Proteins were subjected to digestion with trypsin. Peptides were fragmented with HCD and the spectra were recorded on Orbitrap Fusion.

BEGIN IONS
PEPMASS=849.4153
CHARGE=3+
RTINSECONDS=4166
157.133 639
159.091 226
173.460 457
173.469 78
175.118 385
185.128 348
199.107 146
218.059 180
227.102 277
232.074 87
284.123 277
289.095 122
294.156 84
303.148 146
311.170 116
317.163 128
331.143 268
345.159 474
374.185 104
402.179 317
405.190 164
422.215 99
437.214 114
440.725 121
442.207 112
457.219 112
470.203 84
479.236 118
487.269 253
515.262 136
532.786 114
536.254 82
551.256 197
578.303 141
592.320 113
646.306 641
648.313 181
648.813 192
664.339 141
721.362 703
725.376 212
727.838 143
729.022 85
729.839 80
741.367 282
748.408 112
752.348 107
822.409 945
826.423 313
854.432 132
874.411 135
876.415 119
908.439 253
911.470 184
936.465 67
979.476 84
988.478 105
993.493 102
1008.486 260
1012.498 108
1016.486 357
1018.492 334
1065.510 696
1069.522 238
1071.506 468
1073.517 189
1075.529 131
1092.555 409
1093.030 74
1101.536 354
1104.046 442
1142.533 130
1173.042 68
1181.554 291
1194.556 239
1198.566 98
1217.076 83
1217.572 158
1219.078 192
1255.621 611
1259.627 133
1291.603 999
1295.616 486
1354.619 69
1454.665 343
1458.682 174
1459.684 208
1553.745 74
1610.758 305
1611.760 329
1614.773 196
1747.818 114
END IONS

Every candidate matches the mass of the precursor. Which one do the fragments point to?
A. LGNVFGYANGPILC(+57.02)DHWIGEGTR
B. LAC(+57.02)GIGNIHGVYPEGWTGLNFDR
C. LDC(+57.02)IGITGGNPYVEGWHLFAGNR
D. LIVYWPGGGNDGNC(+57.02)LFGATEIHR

B

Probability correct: 0.99
Annotation:
157.133,a2
159.091,imm. W
175.118,y1
185.128,b2
199.107,internal-PE-CO
218.059,internal-C(+57.02)G
227.102,internal-PE
232.074,internal-AC(+57.02)
284.123,internal-PEG
289.095,internal-AC(+57.02)G
294.156,internal-HGV
317.163,a3
331.143,internal-C(+57.02)GI
345.159,b3
374.185,a4
402.179,b4
422.215,internal-GNIH
437.214,y3
457.219,internal-HGVY
470.203,internal-PEGW
487.269,a5
515.262,b5
551.256,y4
646.306,y11++
664.339,y5
721.362,y6
727.838,y12++
741.367,b14++
822.409,y7
874.411,y15++
936.465,b9
993.493,b10
1008.486,y8
1016.486,y18++
1065.510,y9
1075.529,b11-NH3
1092.555,b11
1093.030,y20-NH3++
1101.536,y20++
1173.042,y21-NH3++
1181.554,y21++
1194.556,y10
1217.076,y22++
1217.572,y22++ isotope
1255.621,b12
1291.603,y11
1454.665,y12
1553.745,y13
1610.758,y14
1611.760,y14 isotope
1747.818,y15